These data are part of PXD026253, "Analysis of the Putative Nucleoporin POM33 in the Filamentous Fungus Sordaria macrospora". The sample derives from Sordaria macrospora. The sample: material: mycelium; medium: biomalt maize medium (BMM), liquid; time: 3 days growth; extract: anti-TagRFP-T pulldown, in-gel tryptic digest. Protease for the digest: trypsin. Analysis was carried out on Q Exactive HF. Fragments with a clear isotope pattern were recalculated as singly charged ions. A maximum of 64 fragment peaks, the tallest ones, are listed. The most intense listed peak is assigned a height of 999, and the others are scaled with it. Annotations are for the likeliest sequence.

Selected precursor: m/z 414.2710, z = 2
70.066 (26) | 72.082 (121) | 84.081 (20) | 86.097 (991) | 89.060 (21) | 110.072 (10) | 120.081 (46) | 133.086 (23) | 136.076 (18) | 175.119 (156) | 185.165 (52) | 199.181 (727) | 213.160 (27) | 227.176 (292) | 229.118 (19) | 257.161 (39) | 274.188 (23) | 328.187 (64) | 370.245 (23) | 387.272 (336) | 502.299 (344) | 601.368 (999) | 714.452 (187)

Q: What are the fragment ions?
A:
175.119	y1 +R
274.188	y2 +V
387.272	y3 +L
502.299	y4 +D
601.368	y5 +V
714.452	y6 +L
227.176	b2 +LL
257.161	y2-NH3
370.245	y3-NH3
199.181	a2
185.165	internal-LV-CO
213.160	internal-LV
229.118	internal-DL
328.187	internal-LVD
72.082	immonium V
86.097	immonium L/I

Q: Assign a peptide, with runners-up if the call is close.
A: LLVDLVR [0.99]

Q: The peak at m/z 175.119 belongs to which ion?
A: m/z 175.119 = y1; the last residue (R), charge 1+.

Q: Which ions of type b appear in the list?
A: b2.